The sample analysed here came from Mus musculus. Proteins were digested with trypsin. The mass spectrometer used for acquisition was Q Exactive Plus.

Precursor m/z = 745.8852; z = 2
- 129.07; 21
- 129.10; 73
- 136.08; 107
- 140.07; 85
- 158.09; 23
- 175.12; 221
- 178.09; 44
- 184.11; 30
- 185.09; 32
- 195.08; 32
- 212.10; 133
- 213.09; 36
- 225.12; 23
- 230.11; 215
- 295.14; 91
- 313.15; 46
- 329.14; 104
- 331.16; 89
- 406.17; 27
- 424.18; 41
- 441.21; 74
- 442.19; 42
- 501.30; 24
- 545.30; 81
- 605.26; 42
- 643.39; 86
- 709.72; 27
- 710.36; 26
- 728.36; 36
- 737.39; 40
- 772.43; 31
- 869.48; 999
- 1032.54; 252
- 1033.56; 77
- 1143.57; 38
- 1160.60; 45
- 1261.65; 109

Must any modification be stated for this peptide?
Nope.

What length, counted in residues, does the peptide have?
13 amino acid residues.

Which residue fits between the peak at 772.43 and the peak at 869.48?
Gap of 97.05 observed, consistent with residue mass 97.05 for proline (P).

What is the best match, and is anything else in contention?
QTTQYPEANALVR (confidence 99%)

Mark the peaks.
175.12 is y1; 643.39 is y6; 772.43 is y7; 869.48 is y8; 1032.54 is y9; 1160.60 is y10; 1261.65 is y11; 230.11 is b2; 331.16 is b3; 158.09 is y1-NH3; 1143.57 is y10-NH3; 212.10 is b2-H2O; 213.09 is b2-NH3; 313.15 is b3-H2O; 441.21 is b4-H2O; 442.19 is b4-NH3; 605.26 is b5-NH3; 136.08 is immonium Y

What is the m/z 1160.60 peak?
What appears at m/z 1160.60 is y10, namely the last 10 residues (QYPEANALVR), charge 1+.

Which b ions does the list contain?
b2 and b3.